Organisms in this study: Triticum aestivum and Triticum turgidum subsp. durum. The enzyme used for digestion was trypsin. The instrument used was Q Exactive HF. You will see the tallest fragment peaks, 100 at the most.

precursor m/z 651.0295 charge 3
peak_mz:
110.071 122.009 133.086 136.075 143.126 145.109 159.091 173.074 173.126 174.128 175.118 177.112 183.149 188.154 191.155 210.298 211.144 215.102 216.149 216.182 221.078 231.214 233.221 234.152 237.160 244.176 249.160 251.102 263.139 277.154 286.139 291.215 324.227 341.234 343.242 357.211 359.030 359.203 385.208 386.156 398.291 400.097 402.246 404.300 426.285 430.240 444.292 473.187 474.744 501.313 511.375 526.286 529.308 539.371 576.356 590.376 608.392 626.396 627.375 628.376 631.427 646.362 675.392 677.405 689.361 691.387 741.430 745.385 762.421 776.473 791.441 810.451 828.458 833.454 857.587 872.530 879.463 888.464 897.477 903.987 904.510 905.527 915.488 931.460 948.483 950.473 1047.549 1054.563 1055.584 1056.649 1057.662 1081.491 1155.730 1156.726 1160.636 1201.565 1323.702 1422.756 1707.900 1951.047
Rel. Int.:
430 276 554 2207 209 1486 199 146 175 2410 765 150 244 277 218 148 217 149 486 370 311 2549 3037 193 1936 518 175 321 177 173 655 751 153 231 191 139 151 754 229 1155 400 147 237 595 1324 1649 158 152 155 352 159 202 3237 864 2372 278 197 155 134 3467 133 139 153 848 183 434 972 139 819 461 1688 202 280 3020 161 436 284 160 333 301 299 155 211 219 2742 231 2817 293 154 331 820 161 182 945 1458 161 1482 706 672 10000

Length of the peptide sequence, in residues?
Number of residues: 15.

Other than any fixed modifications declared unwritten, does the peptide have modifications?
Yes, specifically an iTRAQ 4-plex tag on the N-terminus and an iTRAQ 4-plex tag on K13.

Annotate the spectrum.
136.08,imm Y
145.11,cleaved tag
175.12,y1
215.10,VD internal
216.18,a1
244.18,b1
249.16,YL-CO internal
263.14,VY internal
277.15,YL internal
286.14,DAV internal
359.20,b2
385.21,DAVV internal
402.25,a3
430.24,b3
474.74,y7(2+)
501.31,a4
529.31,b4
576.36,y3
628.38,b5
691.39,y4
745.39,y5-NH3
762.42,y5
791.44,b6
833.45,y6
931.46,y7-NH3
948.48,y7
1047.55,y8
1160.64,y9
1323.70,y10
1422.76,y11
1707.90,y14

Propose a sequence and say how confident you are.
[iTRAQ4plex]-VDAVVYLVDAADK[iTRAQ4plex]ER
Confidence in the match: confident, 99%

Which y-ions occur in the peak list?
y1, y3, y4, y5, y6, y7, y8, y9, y10, y11 and y14.

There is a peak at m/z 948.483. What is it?
What appears at m/z 948.483 is y7, namely the last 7 residues (DAADKER), charge 1+.

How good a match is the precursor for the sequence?
Referenced to the computed m/z of 651.0295, the error is 0.0 ppm.

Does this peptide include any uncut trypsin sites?
missed=1; after K13.